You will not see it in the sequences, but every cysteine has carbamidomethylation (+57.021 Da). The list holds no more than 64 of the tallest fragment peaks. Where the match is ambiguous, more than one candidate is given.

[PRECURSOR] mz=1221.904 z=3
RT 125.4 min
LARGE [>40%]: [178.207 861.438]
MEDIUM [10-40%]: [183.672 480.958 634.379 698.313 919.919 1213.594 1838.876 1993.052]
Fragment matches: 861.438: b6+; 919.919: y15++; 1213.594: y9+; 1838.876: y15+
Candidate: RKFWQDPALCCYLSPGDEQVNCFNINYLR 60%
Precursor neutral mass: 3662.690 Da

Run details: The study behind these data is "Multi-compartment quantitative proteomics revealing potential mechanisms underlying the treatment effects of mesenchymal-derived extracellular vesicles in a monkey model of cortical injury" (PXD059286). The sample was obtained from Macaca mulatta. Experimental condition: material: depleted plasma; health: cortical injury of primary motor cortex; time: 14 days after injury (before second infusion). Proteins were cut into peptides with trypsin. Spectra were recorded on Orbitrap Fusion Lumos using HCD fragmentation.